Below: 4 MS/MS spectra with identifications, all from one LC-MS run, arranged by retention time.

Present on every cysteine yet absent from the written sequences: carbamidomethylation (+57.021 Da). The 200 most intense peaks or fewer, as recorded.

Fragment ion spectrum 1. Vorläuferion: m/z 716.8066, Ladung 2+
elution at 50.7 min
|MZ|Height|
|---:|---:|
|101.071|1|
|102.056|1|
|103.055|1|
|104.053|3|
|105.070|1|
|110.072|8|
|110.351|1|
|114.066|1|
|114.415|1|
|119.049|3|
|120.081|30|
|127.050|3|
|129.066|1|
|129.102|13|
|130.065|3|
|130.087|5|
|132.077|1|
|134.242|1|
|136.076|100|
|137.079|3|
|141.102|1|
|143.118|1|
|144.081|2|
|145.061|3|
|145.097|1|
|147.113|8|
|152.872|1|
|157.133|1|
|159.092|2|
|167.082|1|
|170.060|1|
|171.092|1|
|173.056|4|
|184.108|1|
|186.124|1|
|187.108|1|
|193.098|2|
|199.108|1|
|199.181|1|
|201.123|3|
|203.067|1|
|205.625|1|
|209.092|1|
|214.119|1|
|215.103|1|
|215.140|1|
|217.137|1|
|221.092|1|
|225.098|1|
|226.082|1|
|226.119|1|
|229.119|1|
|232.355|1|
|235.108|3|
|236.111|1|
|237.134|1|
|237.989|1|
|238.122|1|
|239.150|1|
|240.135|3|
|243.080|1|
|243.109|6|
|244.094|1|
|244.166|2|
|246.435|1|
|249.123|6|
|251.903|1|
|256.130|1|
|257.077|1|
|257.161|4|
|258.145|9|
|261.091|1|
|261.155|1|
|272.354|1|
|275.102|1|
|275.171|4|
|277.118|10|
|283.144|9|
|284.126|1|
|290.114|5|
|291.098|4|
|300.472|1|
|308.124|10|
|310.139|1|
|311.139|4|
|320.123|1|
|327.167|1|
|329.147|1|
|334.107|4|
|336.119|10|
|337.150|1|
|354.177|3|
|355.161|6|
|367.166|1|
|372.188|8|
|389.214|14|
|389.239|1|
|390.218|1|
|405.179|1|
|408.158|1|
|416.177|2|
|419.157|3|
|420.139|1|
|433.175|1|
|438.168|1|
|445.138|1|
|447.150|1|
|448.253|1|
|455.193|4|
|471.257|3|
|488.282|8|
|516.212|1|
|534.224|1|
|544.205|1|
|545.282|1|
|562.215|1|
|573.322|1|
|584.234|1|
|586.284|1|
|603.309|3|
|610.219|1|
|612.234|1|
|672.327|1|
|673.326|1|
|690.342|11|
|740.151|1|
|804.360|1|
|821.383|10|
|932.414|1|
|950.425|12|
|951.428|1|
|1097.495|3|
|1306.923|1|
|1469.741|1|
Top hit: N[Deamidated]GYFEMSDVNQK, confident
Molecular formula: C61H89N15O23S | Precursor mass error: +0.7 ppm | Share of listed intensity explained: 75% | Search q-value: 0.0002 | Order not fixed by the main ion series: N1-G2
Ions assigned: 147.113 (y1); 275.171 (y2); 389.214 (y3); 488.282 (y4); 603.309 (y5); 690.342 (y6); 821.383 (y7); 950.425 (y8); 1097.495 (y9); 173.056 (b2); 336.119 (b3); 612.234 (b5); 129.102 (y1-18); 130.087 (y1-17); 257.161 (y2-18); 258.145 (y2-17); 372.188 (y3-17); 471.257 (y4-17); 586.284 (y5-17); 672.327 (y6-18); 804.360 (y7-17); 932.414 (y8-18); 145.061 (a2); 308.124 (a3); 584.234 (a5); 186.124 (internal VN-28); 187.108 (internal DV-28); 193.098 (internal GY-28); 203.067 (internal SD); 214.119 (internal VN); 215.103 (internal DV); 221.092 (internal GY); 243.080 (internal EM-18); 243.109 (internal NQ); 249.123 (internal FE-28); 261.091 (internal EM); 277.118 (internal FE); 283.144 (internal YF-28); 311.139 (internal YF); 329.147 (internal DVN); 334.107 (internal MSD); 408.158 (internal FEM); 416.177 (internal SDVN); 433.175 (internal MSDV); 101.071 (immonium Q); 102.056 (immonium E); 104.053 (immonium M); 120.081 (immonium F); 136.076 (immonium Y); 137.079 (immonium Y M+1); 390.218 (y3 M+1); 673.326 (y6-18 M+1); 951.428 (y8 M+1)

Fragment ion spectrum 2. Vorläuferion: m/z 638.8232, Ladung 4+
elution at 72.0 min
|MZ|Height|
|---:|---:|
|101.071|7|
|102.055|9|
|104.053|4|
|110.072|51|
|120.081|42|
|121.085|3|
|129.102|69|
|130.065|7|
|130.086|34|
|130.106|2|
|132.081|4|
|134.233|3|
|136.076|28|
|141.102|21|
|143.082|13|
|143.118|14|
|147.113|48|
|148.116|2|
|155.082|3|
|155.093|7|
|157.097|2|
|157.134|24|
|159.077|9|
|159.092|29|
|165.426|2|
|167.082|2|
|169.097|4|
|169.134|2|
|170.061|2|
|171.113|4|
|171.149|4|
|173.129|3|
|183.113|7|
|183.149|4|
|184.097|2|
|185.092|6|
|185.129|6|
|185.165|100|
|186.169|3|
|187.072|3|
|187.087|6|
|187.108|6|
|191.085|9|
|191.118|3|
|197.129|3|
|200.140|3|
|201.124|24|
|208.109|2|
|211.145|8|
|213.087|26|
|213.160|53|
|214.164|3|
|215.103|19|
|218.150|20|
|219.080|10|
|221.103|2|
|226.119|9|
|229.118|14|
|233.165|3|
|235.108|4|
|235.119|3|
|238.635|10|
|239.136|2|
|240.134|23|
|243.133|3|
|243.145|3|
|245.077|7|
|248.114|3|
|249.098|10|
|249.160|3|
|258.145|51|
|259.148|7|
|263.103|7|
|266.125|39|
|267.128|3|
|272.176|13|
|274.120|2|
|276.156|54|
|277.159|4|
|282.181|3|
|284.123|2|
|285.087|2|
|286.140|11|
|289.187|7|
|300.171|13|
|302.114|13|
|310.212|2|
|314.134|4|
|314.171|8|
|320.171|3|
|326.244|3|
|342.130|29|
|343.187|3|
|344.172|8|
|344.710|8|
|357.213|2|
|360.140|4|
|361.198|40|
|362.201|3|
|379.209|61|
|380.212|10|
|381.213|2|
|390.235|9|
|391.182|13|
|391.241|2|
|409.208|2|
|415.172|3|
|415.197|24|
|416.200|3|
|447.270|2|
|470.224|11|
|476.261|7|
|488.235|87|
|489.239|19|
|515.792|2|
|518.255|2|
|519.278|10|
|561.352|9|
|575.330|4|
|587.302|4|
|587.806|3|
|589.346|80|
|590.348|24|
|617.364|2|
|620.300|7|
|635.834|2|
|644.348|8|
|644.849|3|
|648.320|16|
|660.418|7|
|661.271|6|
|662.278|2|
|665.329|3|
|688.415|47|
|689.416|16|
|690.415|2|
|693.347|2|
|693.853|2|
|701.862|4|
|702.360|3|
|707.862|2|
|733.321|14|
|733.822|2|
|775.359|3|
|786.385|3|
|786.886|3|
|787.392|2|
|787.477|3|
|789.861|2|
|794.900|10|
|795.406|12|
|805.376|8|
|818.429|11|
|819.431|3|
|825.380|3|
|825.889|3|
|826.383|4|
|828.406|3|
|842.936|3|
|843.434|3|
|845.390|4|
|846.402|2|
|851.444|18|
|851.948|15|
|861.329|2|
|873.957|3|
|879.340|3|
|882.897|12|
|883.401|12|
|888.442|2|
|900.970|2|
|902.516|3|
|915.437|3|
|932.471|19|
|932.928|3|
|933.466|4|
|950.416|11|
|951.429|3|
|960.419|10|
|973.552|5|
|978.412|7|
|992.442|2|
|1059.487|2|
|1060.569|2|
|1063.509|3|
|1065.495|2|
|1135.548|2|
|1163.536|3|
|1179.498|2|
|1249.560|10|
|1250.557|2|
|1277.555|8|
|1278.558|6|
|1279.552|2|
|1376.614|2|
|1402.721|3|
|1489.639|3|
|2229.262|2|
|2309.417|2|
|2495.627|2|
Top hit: HQLPLVVDAICTRGADMSVPDEK as its M+1 isotope, confident
Molecular formula: C108H179N31O36S2 | Share of listed intensity explained: 64% | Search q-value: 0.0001 | Order not fixed by the main ion series: H1-Q2, C11-D16, M17-S18
Ions assigned: 147.113 (y1); 276.156 (y2); 391.182 (y3); 488.235 (y4); 587.302 (y5); 805.376 (y7); 733.321 (y13^2+); 789.861 (y14^2+); 825.380 (y15^2+); 882.897 (y16^2+); 266.125 (b2); 379.209 (b3); 476.261 (b4); 238.635 (b4^2+); 589.346 (b5); 688.415 (b6); 344.710 (b6^2+); 787.477 (b7); 902.516 (b8); 973.552 (b9); 873.957 (b16^2+); 129.102 (y1-18); 130.086 (y1-17); 258.145 (y2-18); 187.087 (y3-18^2+); 470.224 (y4-18); 248.114 (b2-18); 249.098 (b2-17); 361.198 (b3-18); 561.352 (a5); 660.418 (a6); 157.134 (internal AI-28); 159.077 (internal DA-28); 169.097 (internal SV-18); 169.134 (internal VP-28); 183.149 (internal LP-28); 185.092 (internal PD-28); 185.129 (internal AI); 185.165 (internal LV-28); 187.072 (internal DA); 187.108 (internal SV); 191.085 (internal MS-28); 197.129 (internal VP); 211.145 (internal LP); 213.087 (internal PD); 213.160 (internal LV); 215.103 (internal VD); 219.080 (internal MS); 245.077 (internal DE); 274.120 (internal IC); 286.140 (internal VDA); 310.212 (internal PLV); 314.171 (internal VVD); 342.130 (internal PDE); 415.197 (internal MSVP); 101.071 (immonium Q); 102.055 (immonium E); 104.053 (immonium M); 110.072 (immonium H); 130.106 (y1-18 M+1); 148.116 (y1 M+1); 186.169 (internal LV-28 M+1); 214.164 (internal LV M+1); 239.136 (b4^2+ M+1); 259.148 (y2-18 M+1); 267.128 (b2 M+1); 277.159 (y2 M+1); 362.201 (b3-18 M+1); 380.212 (b3 M+1); 381.213 (b3 M+2); 416.200 (internal MSVP M+1); 489.239 (y4 M+1); 590.348 (b5 M+1); 689.416 (b6 M+1); 690.415 (b6 M+2); 733.822 (y13^2+ M+1); 825.889 (y15^2+ M+1); 826.383 (y15^2+ M+2); 883.401 (y16^2+ M+1)

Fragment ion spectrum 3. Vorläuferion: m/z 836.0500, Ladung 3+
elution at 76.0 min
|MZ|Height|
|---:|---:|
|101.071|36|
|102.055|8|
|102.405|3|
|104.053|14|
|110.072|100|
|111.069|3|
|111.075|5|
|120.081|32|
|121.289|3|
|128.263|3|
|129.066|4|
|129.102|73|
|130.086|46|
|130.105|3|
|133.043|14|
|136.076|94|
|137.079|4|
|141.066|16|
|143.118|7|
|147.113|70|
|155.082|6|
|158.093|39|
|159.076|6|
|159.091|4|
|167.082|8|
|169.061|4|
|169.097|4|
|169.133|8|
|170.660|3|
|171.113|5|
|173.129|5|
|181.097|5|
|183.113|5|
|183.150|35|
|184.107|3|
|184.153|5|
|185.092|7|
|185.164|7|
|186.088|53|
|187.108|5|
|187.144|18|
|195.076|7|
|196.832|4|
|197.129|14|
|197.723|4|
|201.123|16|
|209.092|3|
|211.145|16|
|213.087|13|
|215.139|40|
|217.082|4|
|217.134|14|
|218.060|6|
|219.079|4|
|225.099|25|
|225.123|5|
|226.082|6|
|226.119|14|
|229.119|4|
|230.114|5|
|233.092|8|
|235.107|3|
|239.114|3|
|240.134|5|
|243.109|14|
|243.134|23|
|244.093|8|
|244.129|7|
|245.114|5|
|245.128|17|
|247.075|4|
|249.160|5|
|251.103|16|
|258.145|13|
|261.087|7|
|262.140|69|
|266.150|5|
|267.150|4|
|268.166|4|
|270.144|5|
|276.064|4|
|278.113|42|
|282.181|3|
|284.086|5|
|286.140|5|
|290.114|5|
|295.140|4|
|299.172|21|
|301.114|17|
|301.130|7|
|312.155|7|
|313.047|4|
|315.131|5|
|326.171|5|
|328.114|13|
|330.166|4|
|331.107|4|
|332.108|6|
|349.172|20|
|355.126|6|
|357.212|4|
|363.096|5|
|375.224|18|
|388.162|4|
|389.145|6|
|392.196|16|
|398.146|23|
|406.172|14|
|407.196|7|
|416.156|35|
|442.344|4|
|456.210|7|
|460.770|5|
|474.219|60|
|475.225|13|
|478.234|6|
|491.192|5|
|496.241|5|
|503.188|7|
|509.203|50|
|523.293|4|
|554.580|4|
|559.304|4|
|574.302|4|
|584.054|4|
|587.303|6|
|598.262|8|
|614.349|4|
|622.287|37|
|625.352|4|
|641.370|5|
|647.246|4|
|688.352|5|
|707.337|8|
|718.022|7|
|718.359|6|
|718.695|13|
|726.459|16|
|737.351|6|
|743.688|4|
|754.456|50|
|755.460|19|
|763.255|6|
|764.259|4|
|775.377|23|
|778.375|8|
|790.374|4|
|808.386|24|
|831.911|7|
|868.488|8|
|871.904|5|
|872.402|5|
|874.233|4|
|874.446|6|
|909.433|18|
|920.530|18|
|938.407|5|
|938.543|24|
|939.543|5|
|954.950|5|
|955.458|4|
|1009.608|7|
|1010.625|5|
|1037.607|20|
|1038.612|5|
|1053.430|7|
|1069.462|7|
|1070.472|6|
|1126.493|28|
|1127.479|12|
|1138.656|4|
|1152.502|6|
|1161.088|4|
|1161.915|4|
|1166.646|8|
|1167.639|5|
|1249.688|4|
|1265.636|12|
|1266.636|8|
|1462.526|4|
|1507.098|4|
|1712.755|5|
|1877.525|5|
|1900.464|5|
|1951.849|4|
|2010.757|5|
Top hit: DYHSLFSPRCYYCNGPILDK as its M+1 isotope, fairly confident
Molecular formula: C112H161N29O33S2 | Share of listed intensity explained: 32% | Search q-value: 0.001 | Order not fixed by the main ion series: D1-H3, L5-F6, S7-P8, R9-I17
Ions assigned: 147.113 (y1); 262.140 (y2); 375.224 (y3); 871.904 (y14^2+); 416.156 (b3); 503.188 (b4); 474.219 (b8^2+); 129.102 (y1-18); 130.086 (y1-17); 244.129 (y2-18); 245.114 (y2-17); 357.212 (y3-18); 625.352 (y6-17); 261.087 (b2-18); 398.146 (b3-18); 598.262 (b5-18); 251.103 (a2); 388.162 (a3); 268.166 (internal GPI); 110.072 (immonium H); 120.081 (immonium F); 133.043 (immonium C(cam)); 136.076 (immonium Y); 111.075 (immonium H M+1); 130.105 (y1-18 M+1); 137.079 (immonium Y M+1); 872.402 (y14^2+ M+1)

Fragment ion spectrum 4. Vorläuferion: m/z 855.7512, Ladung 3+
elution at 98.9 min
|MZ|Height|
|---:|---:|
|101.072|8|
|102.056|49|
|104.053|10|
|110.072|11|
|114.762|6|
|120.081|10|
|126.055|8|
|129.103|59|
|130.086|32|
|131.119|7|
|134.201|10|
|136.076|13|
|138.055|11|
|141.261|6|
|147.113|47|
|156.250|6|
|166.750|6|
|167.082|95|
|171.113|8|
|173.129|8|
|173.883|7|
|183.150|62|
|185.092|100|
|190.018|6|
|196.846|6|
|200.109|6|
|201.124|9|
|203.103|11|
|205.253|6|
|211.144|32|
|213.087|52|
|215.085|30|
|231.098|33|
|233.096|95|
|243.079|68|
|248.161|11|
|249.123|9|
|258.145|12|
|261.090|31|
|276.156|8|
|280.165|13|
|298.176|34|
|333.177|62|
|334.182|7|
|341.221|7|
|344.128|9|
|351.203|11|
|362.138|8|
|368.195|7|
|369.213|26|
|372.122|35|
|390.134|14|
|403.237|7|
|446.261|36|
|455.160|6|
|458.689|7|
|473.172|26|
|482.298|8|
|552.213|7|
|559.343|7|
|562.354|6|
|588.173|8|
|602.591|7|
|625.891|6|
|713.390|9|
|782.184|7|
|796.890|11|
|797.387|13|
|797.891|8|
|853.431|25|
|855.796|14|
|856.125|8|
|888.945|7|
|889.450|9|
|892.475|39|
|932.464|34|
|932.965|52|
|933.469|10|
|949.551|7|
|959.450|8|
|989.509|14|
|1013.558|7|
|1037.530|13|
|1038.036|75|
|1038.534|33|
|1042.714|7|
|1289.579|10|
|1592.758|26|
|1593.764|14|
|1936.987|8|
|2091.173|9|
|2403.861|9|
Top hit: EMETPLSALGMQNGCRVMLIGEK as its M+1 isotope, confident
Molecular formula: C106H182N30O35S4 | Share of listed intensity explained: 55% | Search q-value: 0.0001 | Order not fixed by the main ion series: E1-M2, P5-L6, G10-M18
Ions assigned: 147.113 (y1); 276.156 (y2); 333.177 (y3); 446.261 (y4); 559.343 (y5); 1592.758 (y14); 796.890 (y14^2+); 853.431 (y15^2+); 888.945 (y16^2+); 932.464 (y17^2+); 1037.530 (y19^2+); 261.090 (b2); 390.134 (b3); 129.103 (y1-18); 130.086 (y1-17); 258.145 (y2-18); 243.079 (b2-18); 372.122 (b3-18); 473.172 (b4-18); 102.056 (a1); 233.096 (a2); 362.138 (a3); 280.165 (internal PLS-18); 298.176 (internal PLS); 369.213 (internal PLSA); 482.298 (internal PLSAL); 101.072 (immonium Q); 104.053 (immonium M); 334.182 (y3 M+1); 797.387 (y14^2+ M+1); 797.891 (y14^2+ M+2); 889.450 (y16^2+ M+1); 932.965 (y17^2+ M+1); 933.469 (y17^2+ M+2); 1038.036 (y19^2+ M+1); 1038.534 (y19^2+ M+2); 1593.764 (y14 M+1)

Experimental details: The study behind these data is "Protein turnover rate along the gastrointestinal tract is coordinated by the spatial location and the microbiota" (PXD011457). Organism(s): Mus musculus. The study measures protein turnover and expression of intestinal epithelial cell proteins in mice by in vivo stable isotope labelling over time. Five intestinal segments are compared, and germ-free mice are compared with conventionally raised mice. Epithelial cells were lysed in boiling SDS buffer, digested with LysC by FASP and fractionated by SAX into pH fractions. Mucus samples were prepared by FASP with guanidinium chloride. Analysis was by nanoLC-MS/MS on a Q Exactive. Conditions of this sample: fraction: SAX fraction pH 3. The fragments were produced by HCD.